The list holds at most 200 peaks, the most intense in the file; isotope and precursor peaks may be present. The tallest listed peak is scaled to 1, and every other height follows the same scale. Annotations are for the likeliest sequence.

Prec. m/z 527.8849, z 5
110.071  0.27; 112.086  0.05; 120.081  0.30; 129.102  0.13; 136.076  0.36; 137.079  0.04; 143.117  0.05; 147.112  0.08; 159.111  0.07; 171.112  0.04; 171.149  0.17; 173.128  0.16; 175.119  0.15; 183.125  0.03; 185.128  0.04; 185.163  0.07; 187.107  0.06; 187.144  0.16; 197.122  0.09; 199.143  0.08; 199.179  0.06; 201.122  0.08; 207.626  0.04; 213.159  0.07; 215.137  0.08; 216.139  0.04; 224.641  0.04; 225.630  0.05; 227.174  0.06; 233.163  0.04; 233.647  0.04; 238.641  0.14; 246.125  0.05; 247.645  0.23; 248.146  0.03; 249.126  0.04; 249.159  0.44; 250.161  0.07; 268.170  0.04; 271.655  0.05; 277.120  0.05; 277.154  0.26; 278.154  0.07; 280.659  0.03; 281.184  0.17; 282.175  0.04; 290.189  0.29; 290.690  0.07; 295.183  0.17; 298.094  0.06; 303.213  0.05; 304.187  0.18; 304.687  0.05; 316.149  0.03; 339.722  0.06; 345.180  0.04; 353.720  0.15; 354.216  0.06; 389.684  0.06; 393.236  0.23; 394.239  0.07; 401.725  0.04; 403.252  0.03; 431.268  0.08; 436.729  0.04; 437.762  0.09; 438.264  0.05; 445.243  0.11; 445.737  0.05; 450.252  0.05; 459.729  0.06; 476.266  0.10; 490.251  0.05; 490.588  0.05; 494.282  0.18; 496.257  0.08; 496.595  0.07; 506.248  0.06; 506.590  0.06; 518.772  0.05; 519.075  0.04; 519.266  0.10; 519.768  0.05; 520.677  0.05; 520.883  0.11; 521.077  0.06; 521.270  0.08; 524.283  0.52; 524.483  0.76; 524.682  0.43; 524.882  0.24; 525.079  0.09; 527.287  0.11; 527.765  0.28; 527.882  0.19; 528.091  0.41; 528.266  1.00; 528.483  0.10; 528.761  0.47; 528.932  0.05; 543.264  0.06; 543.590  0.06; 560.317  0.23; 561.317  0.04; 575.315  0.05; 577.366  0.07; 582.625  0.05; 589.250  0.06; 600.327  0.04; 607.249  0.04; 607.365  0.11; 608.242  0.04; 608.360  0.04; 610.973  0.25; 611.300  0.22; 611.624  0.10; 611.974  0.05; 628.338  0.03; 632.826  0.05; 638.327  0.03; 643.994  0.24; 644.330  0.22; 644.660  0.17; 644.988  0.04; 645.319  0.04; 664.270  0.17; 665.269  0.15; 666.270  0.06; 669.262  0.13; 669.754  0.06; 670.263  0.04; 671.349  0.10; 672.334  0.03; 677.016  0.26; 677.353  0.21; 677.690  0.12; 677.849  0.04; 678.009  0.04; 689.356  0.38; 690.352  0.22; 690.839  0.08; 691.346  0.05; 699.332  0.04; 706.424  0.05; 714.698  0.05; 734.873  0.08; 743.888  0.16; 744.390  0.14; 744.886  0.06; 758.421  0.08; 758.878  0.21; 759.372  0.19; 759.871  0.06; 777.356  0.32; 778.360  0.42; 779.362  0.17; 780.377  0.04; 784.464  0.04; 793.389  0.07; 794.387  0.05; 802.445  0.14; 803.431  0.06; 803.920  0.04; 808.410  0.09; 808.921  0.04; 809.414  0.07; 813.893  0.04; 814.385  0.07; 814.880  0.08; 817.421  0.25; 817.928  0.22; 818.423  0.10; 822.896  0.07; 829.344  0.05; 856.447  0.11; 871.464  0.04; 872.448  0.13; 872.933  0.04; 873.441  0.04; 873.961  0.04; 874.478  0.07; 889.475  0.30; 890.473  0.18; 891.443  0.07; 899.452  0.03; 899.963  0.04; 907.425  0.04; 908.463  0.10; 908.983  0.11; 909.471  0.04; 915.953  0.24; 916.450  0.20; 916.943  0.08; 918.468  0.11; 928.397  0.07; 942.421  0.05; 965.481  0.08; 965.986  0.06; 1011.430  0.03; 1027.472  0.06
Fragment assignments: 524.483 precursor-17^5+ | 524.283 precursor-18^5+ | 524.682 precursor-17^5+ isotope | 689.356 y(5) | 889.475 y(7) | 120.081 b(2)-17^2+ | 110.071 imm(H) | 677.016 y(17)^3+ | 610.973 y(15)^3+ | 817.421 b(14)^2+ | 524.882 precursor-17^5+ 2nd isotope | 643.994 y(16)^3+ | 915.953 y(15)^2+ | 560.317 y(4) | 247.645 b(4)^2+ | 393.236 b(3) | 644.330 y(16)^3+ isotope | 817.928 b(14)^2+ isotope | 677.353 y(17)^3+ isotope | 758.878 y(12)^2+ | 916.450 y(15)^2+ isotope | 527.882 precursor^5+ | 890.473 y(7) isotope | 304.187 b(5)^2+ | 494.282 b(4) | 644.660 y(16)^3+ 2nd isotope | 171.149 internal VV-28 | 295.183 b(5)-18^2+ | 743.888 b(13)^2+ | 173.128 internal IS-28 | 187.144 internal TI-28 | 353.720 b(6)^2+ | 175.119 y(1) | 802.445 y(6) | 238.641 b(4)-18^2+ | 744.390 b(13)^2+ isotope | 872.448 y(14)^2+ | 677.690 y(17)^3+ 2nd isotope | 908.983 b(16)-17^2+ | 607.365 b(5) | 445.243 y(7)^2+ | 671.349 y(5)-18 | 818.423 b(14)^2+ 2nd isotope | 908.463 b(16)-18^2+ | 476.266 b(4)-18 | 808.410 b(14)-18^2+ | 437.762 b(8)-18^2+ | 525.079 precursor-17^5+ 3rd isotope | 197.122 b(3)^2+ | 215.137 internal TI | 431.268 y(3) | 201.122 internal IS | 199.143 internal VV | 814.880 y(13)-17^2+ isotope | 496.257 b(13)^3+ | 965.481 y(16)^2+ | 734.873 b(13)-18^2+ | 822.896 y(13)^2+ | 159.111 internal VS-28 | 185.163 internal IV-28 | 213.159 internal IV | 496.595 b(13)^3+ isotope | 814.385 y(13)-17^2+ | 394.239 b(3) isotope | 744.886 b(13)^2+ 2nd isotope | 965.986 y(16)^2+ isotope | 506.248 y(12)^3+ | 187.107 internal VS | 575.315 y(9)^2+ | 706.424 b(6) | 304.687 b(5)^2+ isotope | 271.655 y(4)-18^2+ | 632.826 y(10)^2+ | 438.264 b(8)-18^2+ isotope | 112.086 imm(R-17) | 303.213 y(2) | 714.698 y(18)^3+ | 561.317 y(4) isotope | 873.961 b(15)^2+ | 436.729 y(7)-17^2+ | 871.464 y(7)-18 | 813.893 y(13)-18^2+ | 345.180 y(5)^2+ | 401.725 y(6)^2+ | 207.626 y(3)-17^2+ | 907.425 y(15)-17^2+ | 672.334 y(5)-17 | 403.252 b(7)^2+ | 248.146 b(4)^2+ isotope | 280.659 y(4)^2+
Leading candidate: RVHTIVVSVQHDDFISLEEQKR
Chance of being right: 99%
Monoisotopic mass: 2634.3878 Da
Error: +0.1 ppm
Cleavages seen: 18 of 21
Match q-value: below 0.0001
Organism: Scophthalmus maximus

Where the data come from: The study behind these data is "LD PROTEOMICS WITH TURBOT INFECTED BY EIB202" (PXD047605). Sample source (organism): Scophthalmus maximus. Conditions of this sample: material: liver lipid droplets; time: 48 hours post-injection; treatment: PBS injection (control). The sample was digested using trypsin. Peptides were fragmented with HCD and the spectra were recorded on Q Exactive HF.